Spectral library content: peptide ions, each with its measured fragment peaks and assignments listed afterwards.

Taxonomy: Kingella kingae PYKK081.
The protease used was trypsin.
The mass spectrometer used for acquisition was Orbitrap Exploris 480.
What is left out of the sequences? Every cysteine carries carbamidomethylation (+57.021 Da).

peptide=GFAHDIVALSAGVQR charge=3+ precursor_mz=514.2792
{201.124, 8} int(LS)
{213.032, 8}
{228.322, 100}
{228.353, 10}
{301.121, 6}
{414.007, 17}
{459.266, 43} y4
{495.980, 9}
{528.222, 11} b5
{530.303, 37} y5
{613.319, 8}
{617.339, 52} y6
{641.306, 15} b6
{666.327, 7}
{730.415, 12} y7
{740.373, 13} b7
{811.414, 17} b8
Match confidence: 0.99

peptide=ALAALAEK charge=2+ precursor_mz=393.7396
{120.081, 6}
{129.103, 10} y1-18
{130.086, 8} y1-17
{147.113, 19} y1
{157.133, 100} a2
{185.129, 37} b2
{187.144, 5}
{201.088, 4} int(AE)
{204.826, 4}
{228.328, 49}
{233.166, 5}
{256.165, 21} b3
{258.145, 11} y2-18
{276.156, 11} y2
{280.155, 3}
{327.205, 6} b4
{347.193, 14} y3
{431.326, 5}
{460.278, 9} y4
{506.270, 4}
{531.314, 17} y5
{602.351, 62} y6
Match confidence: 0.99

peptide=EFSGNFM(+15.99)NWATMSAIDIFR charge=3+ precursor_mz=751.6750
{120.081, 14} imm. F
{129.765, 3}
{130.065, 30}
{131.082, 3} int(SA-28)
{144.268, 3}
{145.061, 3} int(SG)
{157.097, 4}
{159.076, 6} int(SA)
{159.092, 44} imm. W
{175.118, 15} y1
{201.123, 3}
{205.101, 7}
{228.308, 13}
{228.340, 37}
{231.112, 19}
{249.124, 32} a2
{259.106, 14} b2-18
{259.366, 2}
{262.088, 3} int(M(+15.99)N)
{273.136, 4}
{277.120, 8} b2
{301.127, 3}
{305.160, 3} y2-17
{322.187, 7} y2
{328.133, 5}
{346.142, 8} b3-18
{385.153, 5}
{409.154, 6} int(NFM(+15.99))
{435.272, 34} y3
{448.159, 3}
{472.185, 4}
{517.207, 5} b5-18
{533.708, 3}
{550.300, 30} y4
{553.212, 4}
{603.221, 3}
{663.383, 39} y5
{664.267, 7} b6-18
{734.424, 41} y6
{811.319, 3} b7-18
{821.452, 100} y7
{836.313, 4}
{908.333, 4}
{926.345, 4} b8-17
{943.364, 7} b8
{952.494, 47} y8
{953.284, 3}
{1035.527, 4} y9-18
{1053.546, 66} y9
{1055.544, 7}
{1106.574, 10} y10-18
{1107.563, 5} y10-17
{1124.584, 38} y10
{1183.468, 4} b10-17
Match confidence: 0.99